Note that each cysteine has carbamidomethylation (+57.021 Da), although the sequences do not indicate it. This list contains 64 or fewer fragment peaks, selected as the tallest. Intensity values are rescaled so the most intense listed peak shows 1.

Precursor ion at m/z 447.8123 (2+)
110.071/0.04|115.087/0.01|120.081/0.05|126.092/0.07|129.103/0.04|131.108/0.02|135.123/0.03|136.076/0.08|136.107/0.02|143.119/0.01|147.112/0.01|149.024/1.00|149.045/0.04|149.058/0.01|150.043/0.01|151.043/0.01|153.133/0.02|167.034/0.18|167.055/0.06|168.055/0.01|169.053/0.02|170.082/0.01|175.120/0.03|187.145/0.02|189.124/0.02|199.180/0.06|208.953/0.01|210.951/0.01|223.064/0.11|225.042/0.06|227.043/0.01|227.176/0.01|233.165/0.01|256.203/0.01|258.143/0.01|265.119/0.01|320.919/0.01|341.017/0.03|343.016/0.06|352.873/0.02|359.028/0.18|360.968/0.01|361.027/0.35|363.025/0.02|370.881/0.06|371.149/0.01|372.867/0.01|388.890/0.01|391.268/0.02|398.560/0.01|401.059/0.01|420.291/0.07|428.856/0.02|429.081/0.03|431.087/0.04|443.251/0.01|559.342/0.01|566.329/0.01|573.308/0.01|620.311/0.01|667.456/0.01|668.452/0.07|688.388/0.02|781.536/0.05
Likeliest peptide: ILNK(+6)PGLK(+6) - 0.45
Marked peaks: y1-H2O = 135.123 | y1-NH3 = 136.107 | y1 = 153.133 | a2 = 199.180 | b2 = 227.176 | y7^2 = 391.268 | y4 = 420.291 | y6 = 668.452 | y7 = 781.536

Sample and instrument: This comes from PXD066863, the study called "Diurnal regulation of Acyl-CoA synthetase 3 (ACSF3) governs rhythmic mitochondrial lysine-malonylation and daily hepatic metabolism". Biological source: Mus musculus. Experimental condition: material: liver; genotype: Acsf3 knockdown (sh-Acsf3); time: 21 hour; extract: anti-malonyl-lysine antibody enrichment; spike-in: heavy SILAC liver reference mix. Proteins were proteolysed with trypsin. Acquisition details: instrument Orbitrap Exploris 480, fragmentation HCD.